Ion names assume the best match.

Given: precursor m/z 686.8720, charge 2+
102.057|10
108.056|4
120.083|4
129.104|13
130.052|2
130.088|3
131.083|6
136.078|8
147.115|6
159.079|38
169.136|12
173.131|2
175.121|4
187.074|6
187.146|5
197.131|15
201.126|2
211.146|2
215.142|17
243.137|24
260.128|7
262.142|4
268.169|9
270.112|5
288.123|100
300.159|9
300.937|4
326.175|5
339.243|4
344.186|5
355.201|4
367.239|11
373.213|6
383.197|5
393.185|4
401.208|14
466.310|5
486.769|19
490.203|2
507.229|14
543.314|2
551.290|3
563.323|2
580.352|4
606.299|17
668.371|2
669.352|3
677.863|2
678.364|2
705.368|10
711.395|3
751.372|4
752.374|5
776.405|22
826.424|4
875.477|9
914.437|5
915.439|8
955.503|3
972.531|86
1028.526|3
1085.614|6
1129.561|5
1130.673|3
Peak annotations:
b3	288.123
y9	972.531
b2	159.079
internal-EL	243.137
y7	776.405
y9(2+)	486.769
internal-EL-28	215.142
y5	606.299
internal-PV	197.131
y4	507.229
b4	401.208
y1-18	129.104
internal-PV-28	169.136
internal-PVAV	367.239
y6	705.368
imm(E)	102.057
internal-GEL	300.159
internal-PVA	268.169
y8	875.477
a3	260.128
a2	131.083
internal-GE	187.074
y1	147.115
y10	1085.614
a4	373.213
b4-18	383.197
internal-PVAVV	466.310
b3-18	270.112
y6-18(2+)	344.186
internal-PVAVVN	580.352
y3	393.185
y2	262.142
y9-17	955.503
y1-17	130.088
y10(2+)	543.314
b7	668.371
internal-LP	211.146
y4-17	490.203
p-18(2+) iso1	678.364
p-18(2+)	677.863
Sequence: TGELPVAVVNMDK, 99%
Formula: C59H101N15O20S | Calculated mass: 1371.7068 Da | Matched intensity: 85% | Backbone bonds with an ion: 11 of 12 | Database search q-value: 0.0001 | Protein match: YhgE/Pip domain-containing protein (RAK27_01965, A0AAW9K0X0) | Protein positions: 48-60 | Organism: Carnobacterium maltaromaticum | Order not shown by the fragments: T1-G2

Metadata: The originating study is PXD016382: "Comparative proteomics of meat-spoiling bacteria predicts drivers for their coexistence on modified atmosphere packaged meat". Recorded for this sample: material: bacterial cells; medium: meat simulation medium; time: exponential growth phase. The enzyme used for digestion was trypsin. Acquisition details: instrument Q Exactive HF-X, fragmentation HCD.